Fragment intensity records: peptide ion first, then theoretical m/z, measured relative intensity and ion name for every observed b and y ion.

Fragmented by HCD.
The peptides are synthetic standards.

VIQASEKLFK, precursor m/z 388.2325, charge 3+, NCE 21
147.1128 [5.7] y1;
213.1598 [19.6] b2;
268.1837 [0.5] y4++;
294.1812 [4.5] y2;
341.2183 [1.8] b3;
376.2211 [3.0] y6++;
407.2653 [2.9] y3;
411.7396 [14.8] y7++;
475.7689 [100.0] y8++;
532.3110 [90.8] y9++;
535.3602 [2.7] y4;
664.4028 [2.0] y5;
751.4349 [9.4] y6;
822.4720 [20.9] y7;
950.5306 [1.4] y8

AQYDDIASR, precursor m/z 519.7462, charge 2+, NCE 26
175.1190 [1.3] y1;
200.1030 [49.0] b2;
262.1510 [2.8] y2;
333.1881 [8.2] y3;
363.1663 [2.9] b3;
420.1983 [1.8] y7++;
446.2722 [6.5] y4;
478.1932 [0.5] b4;
484.2276 [2.9] y8++;
561.2991 [9.4] y5;
593.2202 [0.6] b5;
676.3260 [22.8] y6;
706.3043 [0.4] b6;
839.3893 [100.0] y7;
967.4479 [0.5] y8

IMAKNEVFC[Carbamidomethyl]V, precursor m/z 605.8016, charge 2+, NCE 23
118.0863 [5.8] y1;
245.1318 [28.7] b2;
278.1169 [100.0] y2;
316.1689 [6.0] b3;
393.7126 [4.1] b7++;
425.1853 [38.3] y3;
444.2639 [2.5] b4;
467.2468 [9.0] b8++;
483.7393 [1.1] y8++;
524.2537 [4.0] y4;
547.2621 [26.2] b9++;
549.2595 [6.8] y9++;
558.3068 [2.8] b5;
653.2963 [0.8] y5;
687.3494 [11.0] b6;
767.3392 [2.2] y6;
786.4178 [55.3] b7;
895.4342 [9.4] y7;
933.4863 [90.2] b8;
966.4713 [75.2] y8;
1093.5168 [9.6] b9;
1097.5118 [16.5] y9

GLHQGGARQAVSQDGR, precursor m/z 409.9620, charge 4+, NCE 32
175.1190 [18.6] y1;
232.1404 [48.4] y2;
308.1717 [17.9] b3;
347.1674 [46.3] y3;
388.2074 [9.2] b12+++;
389.2094 [12.5] b8++;
436.2303 [12.1] b4;
453.2386 [52.9] b9++;
475.2259 [20.1] y4;
488.7572 [100.0] b10++;
538.2914 [18.2] b11++;
562.2579 [47.3] y5

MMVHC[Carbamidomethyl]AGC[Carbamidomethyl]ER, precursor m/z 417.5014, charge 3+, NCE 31
175.1190 [11.1] y1;
232.5997 [0.4] y3++;
250.1114 [0.3] b4++;
261.1105 [0.4] y4++;
263.0883 [2.8] b2;
304.1616 [4.2] y2;
330.1267 [0.3] b5++;
376.6443 [2.4] y6++;
445.1738 [100.0] y7++;
464.1922 [5.6] y3;
494.7080 [14.0] y8++;
499.2156 [1.0] b4;
521.2137 [33.9] y4;
560.2283 [19.2] y9++;
592.2508 [41.7] y5;
752.2814 [84.1] y6;
889.3403 [20.4] y7;
988.4088 [1.9] y8

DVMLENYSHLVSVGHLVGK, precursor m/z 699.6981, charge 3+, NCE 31
147.1128 [8.0] y1;
204.1343 [20.4] y2;
215.1026 [100.0] b2;
303.2027 [26.2] y3;
346.1431 [41.7] b3;
398.7374 [1.6] y8++;
416.2867 [14.6] y4;
459.2272 [5.4] b4;
553.3456 [6.9] y5;
573.3431 [9.3] y11++;
588.2698 [2.0] b5;
610.3671 [25.8] y6;
616.8591 [13.2] y12++;
698.3908 [12.2] y13++;
709.4355 [9.4] y7;
755.4122 [31.1] y14++;
796.4676 [47.1] y8;
819.9335 [79.3] y15++;
876.4756 [78.7] y16++;
895.5359 [32.1] y9;
941.9958 [70.5] y17++;
1008.6201 [18.8] y10;
1145.6790 [14.7] y11;
1202.5510 [4.6] b10;
1232.7109 [11.5] y12

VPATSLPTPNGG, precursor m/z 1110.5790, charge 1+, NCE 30
344.1565 [100.0] y4;
445.2041 [7.4] y5;
456.2453 [8.1] b5;
542.2569 [87.0] y6;
569.3293 [26.1] b6;
655.3409 [18.4] y7;
767.4298 [16.2] b8

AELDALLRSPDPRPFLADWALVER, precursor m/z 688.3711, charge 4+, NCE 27
175.1190 [2.1] y1;
201.0870 [25.6] b2;
202.1186 [0.2] y3++;
258.6606 [1.9] y4++;
294.1792 [0.7] y5++;
304.1616 [2.9] y2;
314.1711 [2.7] b3;
387.2189 [1.3] y6++;
403.2299 [10.2] y3;
429.1980 [1.5] b4;
441.7558 [0.7] b8++;
444.7323 [0.4] y7++;
485.2718 [0.3] b9++;
500.2351 [1.2] b5;
516.3140 [17.5] y4;
523.9561 [0.4] y13+++;
562.2984 [0.2] y14+++;
587.3511 [11.2] y5;
591.3117 [0.6] b11++;
597.9966 [0.2] b16+++;
613.3192 [0.9] b6;
660.0179 [0.6] b18+++;
675.6937 [1.0] y17+++;
713.3884 [2.2] y18+++;
722.0444 [0.5] b19+++;
726.4033 [0.5] b7;
745.7234 [0.2] b20+++;
751.0831 [1.8] y19+++;
773.4304 [4.2] y6;
774.7621 [2.9] y20+++;
783.4181 [0.2] b21+++;
785.4304 [100.0] y13++;
813.1044 [8.6] y21+++;
816.4409 [0.2] b22+++;
839.9492 [0.4] b15++;
850.7991 [20.9] y22+++;
882.5043 [0.8] b8;
888.4574 [2.4] y7;
891.4703 [0.7] y15++;
893.8133 [2.0] y23+++;
896.4912 [1.4] b16++;
932.0098 [1.6] b17++;
934.9863 [0.9] y16++;
959.4945 [0.5] y8;
969.5364 [0.6] b9;
989.5233 [10.5] b18++;
1082.5629 [3.0] b19++;
1118.0814 [2.7] b20++;
1174.6235 [0.4] b21++;
1181.6161 [7.3] b11;
1316.6997 [0.6] y11